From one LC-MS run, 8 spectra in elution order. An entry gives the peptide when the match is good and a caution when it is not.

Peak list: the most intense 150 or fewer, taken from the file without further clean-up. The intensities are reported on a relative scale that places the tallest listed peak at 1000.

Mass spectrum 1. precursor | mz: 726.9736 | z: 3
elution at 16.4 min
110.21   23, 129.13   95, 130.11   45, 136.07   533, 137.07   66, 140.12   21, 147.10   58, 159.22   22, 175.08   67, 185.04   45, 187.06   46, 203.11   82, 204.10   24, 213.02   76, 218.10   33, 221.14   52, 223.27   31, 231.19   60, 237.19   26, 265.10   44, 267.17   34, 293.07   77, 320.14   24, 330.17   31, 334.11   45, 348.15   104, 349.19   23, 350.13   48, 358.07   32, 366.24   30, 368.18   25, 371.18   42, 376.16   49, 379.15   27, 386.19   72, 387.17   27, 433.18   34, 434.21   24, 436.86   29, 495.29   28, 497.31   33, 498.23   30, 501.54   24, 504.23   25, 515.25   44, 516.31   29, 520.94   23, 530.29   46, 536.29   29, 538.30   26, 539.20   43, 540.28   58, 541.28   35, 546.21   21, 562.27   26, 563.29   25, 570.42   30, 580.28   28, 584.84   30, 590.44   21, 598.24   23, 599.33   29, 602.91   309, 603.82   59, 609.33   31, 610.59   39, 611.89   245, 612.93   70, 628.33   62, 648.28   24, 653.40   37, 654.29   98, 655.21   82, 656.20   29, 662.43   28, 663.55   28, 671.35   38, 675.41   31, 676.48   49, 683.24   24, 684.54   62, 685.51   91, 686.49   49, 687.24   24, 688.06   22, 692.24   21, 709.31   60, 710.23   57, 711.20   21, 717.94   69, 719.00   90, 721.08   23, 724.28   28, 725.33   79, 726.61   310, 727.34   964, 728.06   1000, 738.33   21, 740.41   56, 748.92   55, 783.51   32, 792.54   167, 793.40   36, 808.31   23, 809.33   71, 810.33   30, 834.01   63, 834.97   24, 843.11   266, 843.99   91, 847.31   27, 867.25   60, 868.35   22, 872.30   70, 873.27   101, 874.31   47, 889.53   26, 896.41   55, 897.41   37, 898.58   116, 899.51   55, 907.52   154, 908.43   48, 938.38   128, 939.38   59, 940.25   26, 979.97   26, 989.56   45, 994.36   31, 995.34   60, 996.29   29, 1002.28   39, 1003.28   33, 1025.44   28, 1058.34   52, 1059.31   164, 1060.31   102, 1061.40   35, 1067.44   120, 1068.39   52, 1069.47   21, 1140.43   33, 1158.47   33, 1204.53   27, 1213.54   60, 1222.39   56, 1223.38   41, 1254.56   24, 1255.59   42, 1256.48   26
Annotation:
y1 147.10
y3 371.18
y5 609.33
y6 738.33
y7 809.33
y8 896.41
y9 1025.44
y10 1140.43
y11 1255.59
y11++ 628.33
y13++ 748.92
y14++ 792.54
y15++ 843.11
y16++ 907.52
b2 203.11
b3 366.24
b4 495.29
b6 683.24
y1-H2O 129.13
b2-H2O 185.04
b3-H2O 348.15
a2 175.08
immonium H 110.21
immonium Y 136.07
y7 iso1 810.33
y8 iso1 897.41
y11 iso1 1256.48
Interpretation: DSYETSQLDDQ(+0.98)SAETHSHK
Chance of being right: 0.85
Alternatives: anything else (confidence 0.15)

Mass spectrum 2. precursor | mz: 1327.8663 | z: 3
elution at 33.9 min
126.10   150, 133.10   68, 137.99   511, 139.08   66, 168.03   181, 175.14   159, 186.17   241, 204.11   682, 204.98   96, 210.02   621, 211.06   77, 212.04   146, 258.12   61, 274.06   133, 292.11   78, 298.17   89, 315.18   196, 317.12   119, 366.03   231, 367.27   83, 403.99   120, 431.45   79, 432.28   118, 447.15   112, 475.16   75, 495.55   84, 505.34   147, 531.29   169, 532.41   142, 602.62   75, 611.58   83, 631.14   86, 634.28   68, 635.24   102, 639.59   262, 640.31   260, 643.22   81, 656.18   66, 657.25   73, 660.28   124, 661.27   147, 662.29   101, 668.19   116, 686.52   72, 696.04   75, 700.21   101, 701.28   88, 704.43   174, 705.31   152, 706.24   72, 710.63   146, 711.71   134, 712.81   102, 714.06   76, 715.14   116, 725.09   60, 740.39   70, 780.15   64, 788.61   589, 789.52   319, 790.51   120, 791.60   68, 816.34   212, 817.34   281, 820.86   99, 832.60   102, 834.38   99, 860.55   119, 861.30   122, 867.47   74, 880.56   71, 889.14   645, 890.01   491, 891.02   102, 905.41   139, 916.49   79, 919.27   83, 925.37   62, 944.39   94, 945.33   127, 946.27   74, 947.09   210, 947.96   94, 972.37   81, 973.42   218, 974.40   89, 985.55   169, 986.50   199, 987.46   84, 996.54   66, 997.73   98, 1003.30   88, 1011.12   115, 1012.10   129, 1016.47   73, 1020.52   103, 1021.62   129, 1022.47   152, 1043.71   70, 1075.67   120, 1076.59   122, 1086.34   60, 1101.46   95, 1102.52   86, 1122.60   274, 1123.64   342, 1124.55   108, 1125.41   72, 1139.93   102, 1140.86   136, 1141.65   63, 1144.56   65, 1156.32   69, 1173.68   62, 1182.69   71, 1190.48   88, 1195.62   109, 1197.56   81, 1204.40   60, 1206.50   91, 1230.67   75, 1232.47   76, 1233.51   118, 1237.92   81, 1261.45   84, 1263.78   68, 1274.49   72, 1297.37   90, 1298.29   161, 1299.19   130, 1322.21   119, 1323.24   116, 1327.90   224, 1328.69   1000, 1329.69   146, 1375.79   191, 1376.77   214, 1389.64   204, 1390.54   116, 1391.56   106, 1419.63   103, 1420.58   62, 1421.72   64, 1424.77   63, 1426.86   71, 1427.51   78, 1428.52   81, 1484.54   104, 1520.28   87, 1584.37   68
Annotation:
y1 175.14
y5 661.27
y7 861.30
y14++ 788.61
y17++ 889.14
y19++ 1011.12
y20++ 1075.67
y21++ 1139.93
y24++ 1298.29
b2 258.12
b3 315.18
b4 475.16
b6 660.28
b8 816.34
b9 944.39
b12 1232.47
b22-H2O++ 1122.60
a1 133.10
b6-NH3 or y5-H2O 643.22
Interpretation: C(+57.02)PGC(+57.02)GQGVQAGC(+57.02)PGGC(+57.02)VEEEDGGSPAEGC(+57.02)AEAEGC(+57.02)LRR as its M+1 isotope
Chance of being right: 0.85
Alternatives: anything else (confidence 0.15)

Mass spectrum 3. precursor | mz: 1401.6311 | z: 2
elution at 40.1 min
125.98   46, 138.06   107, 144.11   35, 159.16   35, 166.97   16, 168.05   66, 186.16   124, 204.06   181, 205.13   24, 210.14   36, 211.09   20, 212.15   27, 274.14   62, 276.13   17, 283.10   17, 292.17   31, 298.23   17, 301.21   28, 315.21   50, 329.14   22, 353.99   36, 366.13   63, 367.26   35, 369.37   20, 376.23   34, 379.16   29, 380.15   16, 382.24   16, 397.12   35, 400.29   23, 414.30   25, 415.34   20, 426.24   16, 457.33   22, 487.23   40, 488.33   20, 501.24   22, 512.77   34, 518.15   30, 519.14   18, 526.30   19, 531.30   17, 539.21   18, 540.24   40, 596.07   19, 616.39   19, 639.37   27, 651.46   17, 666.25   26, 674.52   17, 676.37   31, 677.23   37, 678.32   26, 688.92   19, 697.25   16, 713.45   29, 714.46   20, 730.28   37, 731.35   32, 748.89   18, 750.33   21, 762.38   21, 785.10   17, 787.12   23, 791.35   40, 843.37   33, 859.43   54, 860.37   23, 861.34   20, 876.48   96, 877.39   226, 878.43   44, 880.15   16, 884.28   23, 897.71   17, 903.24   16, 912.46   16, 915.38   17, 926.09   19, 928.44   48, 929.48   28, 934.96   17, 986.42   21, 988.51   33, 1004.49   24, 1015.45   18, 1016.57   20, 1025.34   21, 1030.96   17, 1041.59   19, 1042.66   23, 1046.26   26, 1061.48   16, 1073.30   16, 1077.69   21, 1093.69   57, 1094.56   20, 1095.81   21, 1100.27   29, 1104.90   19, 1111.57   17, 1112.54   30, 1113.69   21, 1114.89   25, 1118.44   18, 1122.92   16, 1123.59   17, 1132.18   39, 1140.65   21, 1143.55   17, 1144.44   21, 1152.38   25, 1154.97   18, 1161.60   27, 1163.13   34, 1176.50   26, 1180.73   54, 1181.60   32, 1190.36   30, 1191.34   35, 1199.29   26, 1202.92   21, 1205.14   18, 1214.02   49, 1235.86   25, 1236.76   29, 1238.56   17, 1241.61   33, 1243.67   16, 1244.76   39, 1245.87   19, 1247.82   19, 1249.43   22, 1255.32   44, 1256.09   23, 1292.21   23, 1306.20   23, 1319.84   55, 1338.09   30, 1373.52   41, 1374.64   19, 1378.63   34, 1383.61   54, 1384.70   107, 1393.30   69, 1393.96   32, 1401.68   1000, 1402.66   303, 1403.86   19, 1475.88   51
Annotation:
y3 376.23
y4 539.21
y5 676.37
y6 791.35
y7 928.44
y8 1041.59
y9 1112.54
y10 1241.61
y11 1378.63
y20++ 1180.73
y21++ 1244.76
b2 315.21
b6 713.45
b2-NH3 298.23
b3-NH3 426.24
b7-NH3 843.37
b10-H2O 1176.50
y9 iso1 1113.69
Interpretation: WQQGNVFSC(+57.02)SVMHEALHN(+0.98)HYTQK
Chance of being right: 0.45
Alternatives: WQQGNVFSC(+57.02)SVMHEALHNHYTQ(+0.98)K (confidence 0.25); anything else (confidence 0.30)

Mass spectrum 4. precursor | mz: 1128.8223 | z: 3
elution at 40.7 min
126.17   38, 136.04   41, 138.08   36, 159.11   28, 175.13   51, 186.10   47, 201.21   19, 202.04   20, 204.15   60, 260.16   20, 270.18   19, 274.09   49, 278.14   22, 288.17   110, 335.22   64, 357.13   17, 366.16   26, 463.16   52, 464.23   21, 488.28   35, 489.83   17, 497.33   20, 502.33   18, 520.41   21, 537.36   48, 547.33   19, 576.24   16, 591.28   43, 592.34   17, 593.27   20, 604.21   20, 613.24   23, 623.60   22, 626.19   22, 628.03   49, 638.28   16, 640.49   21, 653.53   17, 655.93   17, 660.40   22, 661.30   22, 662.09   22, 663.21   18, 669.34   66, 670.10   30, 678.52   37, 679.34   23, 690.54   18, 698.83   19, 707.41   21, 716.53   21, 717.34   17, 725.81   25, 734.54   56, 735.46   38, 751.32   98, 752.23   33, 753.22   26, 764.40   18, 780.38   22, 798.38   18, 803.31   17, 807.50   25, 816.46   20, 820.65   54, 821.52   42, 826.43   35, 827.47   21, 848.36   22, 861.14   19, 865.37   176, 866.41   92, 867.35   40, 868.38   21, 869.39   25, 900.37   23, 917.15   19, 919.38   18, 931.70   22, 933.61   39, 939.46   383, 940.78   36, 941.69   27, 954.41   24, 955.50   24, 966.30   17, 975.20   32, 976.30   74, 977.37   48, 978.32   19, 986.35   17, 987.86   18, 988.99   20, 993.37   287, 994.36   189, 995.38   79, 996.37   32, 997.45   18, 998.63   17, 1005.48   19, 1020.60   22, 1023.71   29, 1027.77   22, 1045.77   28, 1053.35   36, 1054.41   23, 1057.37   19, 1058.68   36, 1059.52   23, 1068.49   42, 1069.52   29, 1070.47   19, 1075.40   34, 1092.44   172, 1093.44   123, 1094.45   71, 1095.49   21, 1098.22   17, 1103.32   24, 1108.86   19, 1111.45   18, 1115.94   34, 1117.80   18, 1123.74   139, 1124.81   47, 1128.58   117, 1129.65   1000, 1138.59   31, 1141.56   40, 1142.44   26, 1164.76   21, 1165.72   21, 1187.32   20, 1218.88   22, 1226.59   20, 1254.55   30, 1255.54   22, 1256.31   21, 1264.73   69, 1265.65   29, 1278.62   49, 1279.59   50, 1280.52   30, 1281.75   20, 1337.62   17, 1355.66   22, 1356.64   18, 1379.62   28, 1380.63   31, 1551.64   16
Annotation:
y1 175.13
y2 335.22
y3 463.16
y4 591.28
y5 751.32
y6 865.37
y7 993.37
y8 1092.44
y9 1278.62
y10 1379.62
y12 1551.64
y21++ 1279.59
b2 201.21
b3 288.17
b5 576.24
b7 826.43
b8 954.41
b9 1068.49
b11 1254.55
b11++ 628.03
b12 1355.66
b12++ 678.52
b14++ 816.46
b19++ 1053.35
y6-NH3 848.36
y7-NH3 976.30
y8-NH3 1075.40
b3-H2O 270.18
b12-H2O 1337.62
a3 260.16
immonium Y 136.04
immonium W 159.11
y3 iso1 464.23
y4 iso1 592.34
y5 iso1 752.23
b7 iso1 827.47
y6 iso1 866.41
y7-NH3 iso1 977.37
y7 iso1 994.36
b9 iso1 1069.52
y8 iso1 1093.44
b11 iso1 1255.54
b12 iso1 1356.64
Interpretation: LSSQC(+57.02)LHQNGETLYNSGDTWVQNC(+57.02)QQC(+57.02)R as its M+1 isotope
Chance of being right: 0.80
Alternatives: anything else (confidence 0.20)

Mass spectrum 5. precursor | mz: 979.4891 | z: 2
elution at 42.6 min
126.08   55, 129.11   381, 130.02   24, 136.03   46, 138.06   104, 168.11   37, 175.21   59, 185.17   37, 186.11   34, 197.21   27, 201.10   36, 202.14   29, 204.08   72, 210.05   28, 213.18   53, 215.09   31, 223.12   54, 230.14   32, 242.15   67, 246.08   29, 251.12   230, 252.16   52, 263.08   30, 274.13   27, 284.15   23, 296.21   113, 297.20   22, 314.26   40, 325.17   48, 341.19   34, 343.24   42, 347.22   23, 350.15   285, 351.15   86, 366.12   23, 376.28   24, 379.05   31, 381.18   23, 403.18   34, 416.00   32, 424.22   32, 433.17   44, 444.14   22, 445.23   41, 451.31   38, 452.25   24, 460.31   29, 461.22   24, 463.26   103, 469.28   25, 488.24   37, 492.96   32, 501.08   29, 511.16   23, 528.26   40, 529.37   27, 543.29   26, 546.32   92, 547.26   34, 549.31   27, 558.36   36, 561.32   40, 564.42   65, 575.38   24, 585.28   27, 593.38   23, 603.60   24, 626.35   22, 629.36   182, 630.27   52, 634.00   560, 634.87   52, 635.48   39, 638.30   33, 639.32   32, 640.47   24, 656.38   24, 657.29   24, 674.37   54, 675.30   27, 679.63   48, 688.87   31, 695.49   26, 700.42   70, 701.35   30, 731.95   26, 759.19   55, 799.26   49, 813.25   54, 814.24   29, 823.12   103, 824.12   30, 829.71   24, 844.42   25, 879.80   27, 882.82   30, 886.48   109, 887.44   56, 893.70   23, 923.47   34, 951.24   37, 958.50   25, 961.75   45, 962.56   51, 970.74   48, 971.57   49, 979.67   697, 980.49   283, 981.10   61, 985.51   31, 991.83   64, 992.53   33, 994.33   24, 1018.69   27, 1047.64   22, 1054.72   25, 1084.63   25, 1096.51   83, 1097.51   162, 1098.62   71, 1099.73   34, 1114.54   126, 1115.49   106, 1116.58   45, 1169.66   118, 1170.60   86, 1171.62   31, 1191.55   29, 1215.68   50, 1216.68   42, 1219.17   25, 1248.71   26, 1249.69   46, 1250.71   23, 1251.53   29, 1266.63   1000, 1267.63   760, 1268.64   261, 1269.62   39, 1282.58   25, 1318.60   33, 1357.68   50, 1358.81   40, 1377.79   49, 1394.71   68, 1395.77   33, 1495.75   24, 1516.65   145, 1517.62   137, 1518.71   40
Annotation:
y1 175.21
y3 403.18
y9 1114.54
y11 1318.60
y13 1516.65
y14++ 823.12
b2 201.10
b3 314.26
b8 844.42
y5-NH3 629.36
y9-H2O 1096.51
y9-NH3 1097.51
b3-H2O 296.21
b4-H2O 424.22
y5-NH3 iso1 630.27
y9-NH3 iso1 1098.62
y9 iso1 1115.49
y13 iso1 1517.62
Interpretation: ISIKPTCTPGWQGWNNR
Chance of being right: 0.80
Alternatives: anything else (confidence 0.20)

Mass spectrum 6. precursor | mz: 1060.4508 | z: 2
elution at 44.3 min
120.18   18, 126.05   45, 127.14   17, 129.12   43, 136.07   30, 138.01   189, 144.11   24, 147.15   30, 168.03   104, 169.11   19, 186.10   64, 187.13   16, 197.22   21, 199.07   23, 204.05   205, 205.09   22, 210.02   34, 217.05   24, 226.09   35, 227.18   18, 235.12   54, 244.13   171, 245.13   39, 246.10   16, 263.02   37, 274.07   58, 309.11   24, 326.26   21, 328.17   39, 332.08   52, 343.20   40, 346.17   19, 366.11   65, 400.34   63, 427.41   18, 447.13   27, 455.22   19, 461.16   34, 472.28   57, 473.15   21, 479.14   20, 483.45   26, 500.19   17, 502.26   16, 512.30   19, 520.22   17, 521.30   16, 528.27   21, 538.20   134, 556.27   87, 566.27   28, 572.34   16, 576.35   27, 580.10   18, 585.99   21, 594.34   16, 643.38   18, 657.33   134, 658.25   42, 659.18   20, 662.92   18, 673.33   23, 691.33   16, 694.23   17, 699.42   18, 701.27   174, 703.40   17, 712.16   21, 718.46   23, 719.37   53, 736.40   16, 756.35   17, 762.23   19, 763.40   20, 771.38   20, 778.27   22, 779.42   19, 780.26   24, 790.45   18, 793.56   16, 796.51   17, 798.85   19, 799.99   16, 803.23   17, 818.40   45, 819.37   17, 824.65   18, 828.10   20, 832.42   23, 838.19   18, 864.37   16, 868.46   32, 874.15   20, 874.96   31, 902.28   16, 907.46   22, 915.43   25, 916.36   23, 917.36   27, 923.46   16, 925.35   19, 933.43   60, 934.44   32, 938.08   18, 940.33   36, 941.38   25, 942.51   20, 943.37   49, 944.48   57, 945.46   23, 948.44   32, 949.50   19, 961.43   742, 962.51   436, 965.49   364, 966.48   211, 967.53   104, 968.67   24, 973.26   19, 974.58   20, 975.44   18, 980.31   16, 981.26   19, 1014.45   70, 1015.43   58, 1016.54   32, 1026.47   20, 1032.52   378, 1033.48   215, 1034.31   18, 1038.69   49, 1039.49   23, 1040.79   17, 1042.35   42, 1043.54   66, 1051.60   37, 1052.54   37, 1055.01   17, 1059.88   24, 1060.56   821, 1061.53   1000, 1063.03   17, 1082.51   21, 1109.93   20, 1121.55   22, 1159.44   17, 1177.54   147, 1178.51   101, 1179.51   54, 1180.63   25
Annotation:
y1 147.15
y2 204.05
y4 400.34
y6 657.33
y7 771.38
y8 868.46
y9 965.49
y11 1177.54
b2 263.02
b4 479.14
y1-H2O 129.12
y2-H2O 186.10
y9-NH3 948.44
b3-H2O 332.08
b4-H2O 461.16
b7-NH3 762.23
b8-NH3 925.35
a2 235.12
a6 694.23
immonium Y 136.07
y6 iso1 658.25
y9-NH3 iso1 949.50
y9 iso1 966.48
y11 iso1 1178.51
Interpretation: DFSEDQGYPDPPNPC(+57.02)PVGK as its M+1 isotope
Chance of being right: 0.90

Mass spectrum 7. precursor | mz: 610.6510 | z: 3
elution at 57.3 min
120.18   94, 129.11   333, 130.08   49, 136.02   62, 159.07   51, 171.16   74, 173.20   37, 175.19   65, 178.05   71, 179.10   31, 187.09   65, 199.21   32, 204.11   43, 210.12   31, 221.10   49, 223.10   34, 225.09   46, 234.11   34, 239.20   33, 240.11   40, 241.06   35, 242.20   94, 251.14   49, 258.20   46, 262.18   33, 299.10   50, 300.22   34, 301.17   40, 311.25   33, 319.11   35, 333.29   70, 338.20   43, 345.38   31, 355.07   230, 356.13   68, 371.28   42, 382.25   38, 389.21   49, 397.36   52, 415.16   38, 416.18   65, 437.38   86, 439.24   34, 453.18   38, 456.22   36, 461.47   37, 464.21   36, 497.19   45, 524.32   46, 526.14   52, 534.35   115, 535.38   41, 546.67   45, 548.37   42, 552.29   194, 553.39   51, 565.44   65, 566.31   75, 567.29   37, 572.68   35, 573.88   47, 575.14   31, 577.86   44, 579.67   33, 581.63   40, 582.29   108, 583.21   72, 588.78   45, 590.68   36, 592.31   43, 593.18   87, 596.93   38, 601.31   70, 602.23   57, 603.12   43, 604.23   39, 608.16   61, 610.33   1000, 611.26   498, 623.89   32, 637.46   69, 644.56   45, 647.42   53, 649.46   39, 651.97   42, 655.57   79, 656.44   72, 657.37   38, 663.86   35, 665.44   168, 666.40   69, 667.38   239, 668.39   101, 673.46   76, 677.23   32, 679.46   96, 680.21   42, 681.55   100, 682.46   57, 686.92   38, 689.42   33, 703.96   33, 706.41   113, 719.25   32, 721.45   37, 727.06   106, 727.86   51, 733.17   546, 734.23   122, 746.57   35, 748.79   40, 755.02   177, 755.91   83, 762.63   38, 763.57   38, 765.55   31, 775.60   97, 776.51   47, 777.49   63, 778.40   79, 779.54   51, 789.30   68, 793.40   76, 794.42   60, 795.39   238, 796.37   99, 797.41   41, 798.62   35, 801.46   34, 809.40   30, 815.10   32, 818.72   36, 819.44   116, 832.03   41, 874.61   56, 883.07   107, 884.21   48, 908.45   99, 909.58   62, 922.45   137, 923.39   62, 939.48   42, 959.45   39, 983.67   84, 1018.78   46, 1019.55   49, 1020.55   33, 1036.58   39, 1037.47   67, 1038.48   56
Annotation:
y1 175.19
y3 437.38
y4 566.31
y5 667.38
y6 795.39
y7 908.45
y8 1037.47
y11++ 689.42
y12++ 733.17
b2 251.14
b4 453.18
b5 552.29
b6 665.44
b6++ 333.29
b7 793.40
b7++ 397.36
b8 922.45
b10++ 582.29
y6-NH3 778.40
a5 524.32
immonium Y 136.02
b5 iso1 553.39
y4 iso1 567.29
b6 iso1 666.40
y5 iso1 668.39
y6-NH3 iso1 779.54
y6 iso1 796.37
y7 iso1 909.58
b8 iso1 923.39
y8 iso1 1038.48
Interpretation: HLDSVLQQ(+0.98)LQTEVYR
Chance of being right: 0.90
Alternatives: HLDSVLQ(+0.98)QLQTEVYR (confidence 0.05)

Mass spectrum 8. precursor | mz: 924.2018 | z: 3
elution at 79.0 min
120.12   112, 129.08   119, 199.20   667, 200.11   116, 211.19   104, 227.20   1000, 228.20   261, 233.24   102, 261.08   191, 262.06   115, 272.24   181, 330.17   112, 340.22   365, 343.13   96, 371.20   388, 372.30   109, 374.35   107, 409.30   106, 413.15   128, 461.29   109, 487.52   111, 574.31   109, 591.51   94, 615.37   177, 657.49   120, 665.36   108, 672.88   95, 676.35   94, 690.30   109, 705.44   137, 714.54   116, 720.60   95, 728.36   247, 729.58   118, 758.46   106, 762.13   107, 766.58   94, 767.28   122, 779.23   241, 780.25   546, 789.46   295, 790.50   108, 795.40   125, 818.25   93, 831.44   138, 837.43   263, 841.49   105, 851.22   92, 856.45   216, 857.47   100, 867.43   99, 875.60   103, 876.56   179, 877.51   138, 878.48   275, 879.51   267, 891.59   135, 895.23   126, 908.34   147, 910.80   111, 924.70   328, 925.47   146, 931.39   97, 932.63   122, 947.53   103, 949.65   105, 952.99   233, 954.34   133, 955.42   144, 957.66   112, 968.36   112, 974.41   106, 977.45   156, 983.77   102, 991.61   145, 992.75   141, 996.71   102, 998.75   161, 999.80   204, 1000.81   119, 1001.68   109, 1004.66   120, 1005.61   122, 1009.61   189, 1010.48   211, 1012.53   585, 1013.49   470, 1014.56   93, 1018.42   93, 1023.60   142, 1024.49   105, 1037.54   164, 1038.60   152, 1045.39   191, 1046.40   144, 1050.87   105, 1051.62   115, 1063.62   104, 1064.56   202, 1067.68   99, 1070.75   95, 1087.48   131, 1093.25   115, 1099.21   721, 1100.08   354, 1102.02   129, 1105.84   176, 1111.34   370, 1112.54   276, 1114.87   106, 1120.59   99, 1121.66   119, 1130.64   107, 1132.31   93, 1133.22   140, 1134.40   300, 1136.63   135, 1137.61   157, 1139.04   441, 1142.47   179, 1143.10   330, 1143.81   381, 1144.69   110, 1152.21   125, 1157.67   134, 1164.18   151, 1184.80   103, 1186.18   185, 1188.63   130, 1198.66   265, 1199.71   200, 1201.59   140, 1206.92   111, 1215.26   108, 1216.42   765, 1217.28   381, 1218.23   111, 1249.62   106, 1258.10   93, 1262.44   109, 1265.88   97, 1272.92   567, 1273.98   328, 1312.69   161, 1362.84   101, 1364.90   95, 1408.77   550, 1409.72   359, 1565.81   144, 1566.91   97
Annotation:
y2 272.24
y3 371.20
y5 615.37
y6 728.36
y7 856.45
y8 955.42
y9 1012.53
y11 1198.66
y13 1408.77
y18++ 957.66
y20++ 1050.87
y21++ 1099.21
y23++ 1216.42
y24++ 1272.92
b2 227.20
b3 340.22
b5 574.31
b7 758.46
b13 1362.84
a2 199.20
b22++ or y22++ 1143.10
immonium F 120.12
y3 iso1 372.30
y9 iso1 1013.49
y11 iso1 1199.71
y13 iso1 1409.72
Interpretation: LLLFSPSVVHLGVPLSVGVQLQ(+0.98)DVPR
Chance of being right: 0.90

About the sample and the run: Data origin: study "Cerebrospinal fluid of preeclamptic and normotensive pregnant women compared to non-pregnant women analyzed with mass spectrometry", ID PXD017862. Organism: Homo sapiens. The study asks whether pregnancy-related proteins in cerebrospinal fluid are associated with preeclampsia. CSF collected at spinal anesthesia from preeclamptic women, normotensive pregnant women and non-pregnant women was compared by label-free proteomics. Sample conditions: material: cerebrospinal fluid; clinical group: non-pregnant. Protease for the digest: trypsin. Spectra were acquired by HCD fragmentation; the instrument was Orbitrap Fusion Lumos. MS2 resolution: low (0.5 m/z tolerance).